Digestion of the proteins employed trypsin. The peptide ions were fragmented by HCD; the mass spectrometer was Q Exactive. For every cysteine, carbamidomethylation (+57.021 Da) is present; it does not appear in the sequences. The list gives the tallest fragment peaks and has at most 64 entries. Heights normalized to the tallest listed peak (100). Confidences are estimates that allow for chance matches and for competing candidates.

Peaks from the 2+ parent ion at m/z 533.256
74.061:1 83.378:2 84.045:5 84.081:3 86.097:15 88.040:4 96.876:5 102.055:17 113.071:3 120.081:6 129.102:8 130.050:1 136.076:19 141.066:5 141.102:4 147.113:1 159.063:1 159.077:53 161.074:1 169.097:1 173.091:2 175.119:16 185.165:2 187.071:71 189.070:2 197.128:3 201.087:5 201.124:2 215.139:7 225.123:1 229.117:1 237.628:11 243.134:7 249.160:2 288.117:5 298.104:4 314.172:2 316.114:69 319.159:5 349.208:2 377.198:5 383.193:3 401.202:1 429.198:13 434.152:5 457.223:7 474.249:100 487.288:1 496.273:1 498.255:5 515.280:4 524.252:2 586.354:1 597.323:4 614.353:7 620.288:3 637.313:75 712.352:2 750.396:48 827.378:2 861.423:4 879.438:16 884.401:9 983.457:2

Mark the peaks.
175.119 y1 | 377.198 y3 | 474.249 y4 | 237.628 y4^2 | 637.313 y5 | 319.159 y5^2 | 750.396 y6 | 879.438 y7 | 187.071 b2 | 316.114 b3 | 429.198 b4 | 457.223 y4-17 | 229.117 y4-17^2 | 620.288 y5-17 | 861.423 y7-18 | 298.104 b3-18 | 88.040 a1 | 159.077 a2 | 288.117 a3 | 401.202 a4 | 524.252 precursor-18^2 | 141.102 internal PA-28 | 169.097 internal PA | 173.091 internal AE-28 | 201.087 internal AE | 215.139 internal EL-28 | 225.123 internal EL-18 | 243.134 internal EL | 314.172 internal AEL | 84.045 imm(E-18) | 86.097 imm(L/I) | 102.055 imm(E) | 136.076 imm(Y)

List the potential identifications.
{"DAELYPAMR": "99%"}

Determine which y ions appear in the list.
y1, y3, y4, y5, y6 and y7.

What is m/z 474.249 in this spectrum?
The peak at m/z 474.249 is the ion y4, which here means the last 4 residues (PAMR), charge 1+.